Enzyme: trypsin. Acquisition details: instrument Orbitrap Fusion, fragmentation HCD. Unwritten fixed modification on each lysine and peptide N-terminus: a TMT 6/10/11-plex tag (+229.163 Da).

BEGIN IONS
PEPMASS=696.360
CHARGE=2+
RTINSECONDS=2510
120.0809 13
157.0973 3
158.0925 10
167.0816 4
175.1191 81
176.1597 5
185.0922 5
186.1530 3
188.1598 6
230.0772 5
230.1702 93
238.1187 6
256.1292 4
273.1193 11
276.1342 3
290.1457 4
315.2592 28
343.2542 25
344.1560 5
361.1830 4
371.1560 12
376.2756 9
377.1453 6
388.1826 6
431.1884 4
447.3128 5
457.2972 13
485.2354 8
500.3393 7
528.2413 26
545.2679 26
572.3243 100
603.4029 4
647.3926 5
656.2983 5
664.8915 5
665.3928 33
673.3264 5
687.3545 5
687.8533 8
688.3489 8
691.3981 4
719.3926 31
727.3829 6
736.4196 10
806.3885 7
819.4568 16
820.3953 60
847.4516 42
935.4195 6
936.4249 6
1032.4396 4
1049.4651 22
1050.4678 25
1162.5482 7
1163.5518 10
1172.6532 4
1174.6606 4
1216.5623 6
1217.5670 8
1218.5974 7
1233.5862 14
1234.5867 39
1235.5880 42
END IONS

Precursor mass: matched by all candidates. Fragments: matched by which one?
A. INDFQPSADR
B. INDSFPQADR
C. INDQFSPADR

(A)
The counts of b and y ions that match are 13 for A, 9 for B and 11 for C.

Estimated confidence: confident
Peaks accounted for:
  572.3243 b3
  230.1702 whole tag
  175.1191 y1
  820.3953 y7
  847.4516 b5
  719.3926 b4
  315.2592 a1
  545.2679 y5
  528.2413 y5-NH3
  1050.4678 y9+i
  343.2542 b1
  1049.4651 y9
  819.4568 a5
  457.2972 b2
  120.0809 immonium F
  371.1560 int. PSAD
  273.1193 y2-NH3
  158.0925 y1-NH3
  936.4249 y8+i
  377.1453 int. NDF
  238.1187 int. PSA-H2O
  935.4195 y8
  344.1560 y3-NH3
  185.0922 int. PS
  673.3264 y6
  656.2983 y6-NH3
  687.3545 precursor-H2O^2
  230.0772 int. ND
  1032.4396 y9-NH3
  691.3981 a4
  256.1292 int. PSA
  361.1830 y3
  290.1457 y2
  167.0816 int. PS-H2O
  431.1884 y4-NH3
  276.1342 int. FQ
  157.0973 int. PS-CO